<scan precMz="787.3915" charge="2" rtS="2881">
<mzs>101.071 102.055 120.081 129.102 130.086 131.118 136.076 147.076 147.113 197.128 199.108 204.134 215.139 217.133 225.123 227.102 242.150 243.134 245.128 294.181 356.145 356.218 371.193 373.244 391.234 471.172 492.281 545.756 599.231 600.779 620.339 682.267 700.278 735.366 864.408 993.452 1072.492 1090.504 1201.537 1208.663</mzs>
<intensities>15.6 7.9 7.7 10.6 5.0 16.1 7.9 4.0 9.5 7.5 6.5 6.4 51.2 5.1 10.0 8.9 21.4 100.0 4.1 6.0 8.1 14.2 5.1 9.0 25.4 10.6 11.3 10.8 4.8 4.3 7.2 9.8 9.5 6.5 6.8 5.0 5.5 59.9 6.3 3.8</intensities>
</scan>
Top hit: LELQPEEDQTPFK - very high, 99%
Molecular formula: C70H108N16O25; Mass error: +0.8 ppm; Intensity explained: 88%; Termini: one end was not made by the enzyme; Stretches of unproven order: L1-E2
Annotated peaks: 101.07: imm. Q | 102.06: imm. E | 120.08: imm. F | 129.10: y(1)-H2O | 130.09: y(1)-NH3 | 147.11: y(1) | 199.11: internal TP | 215.14: a(2) | 217.13: internal PF-CO | 225.12: b(2)-H2O | 227.10: internal PE | 242.15: internal LQ | 243.13: b(2) | 245.13: internal PF | 294.18: y(2) | 356.15: internal PEE | 356.22: b(3) | 371.19: internal ELQ | 391.23: y(3) | 471.17: internal PEED | 492.28: y(4) | 545.76: y(9)++ | 599.23: internal PEEDQ | 600.78: y(10)-H2O++ | 620.34: y(5) | 700.28: internal PEEDQT | 735.37: y(6) | 864.41: y(7) | 993.45: y(8) | 1072.49: y(9)-H2O | 1090.50: y(9) | 1201.54: y(10)-NH3

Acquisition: Derived from Synechococcus elongatus PCC 7942 = FACHB-805. Experimental condition: strain: PCC 7942; material: isolated thylakoid membranes; genotype: wild type; medium: BG11; treatment: growth light (40 µmol photons m-2 s-1); time: 14 days. The digest was prepared with trypsin. MS used: Q Exactive.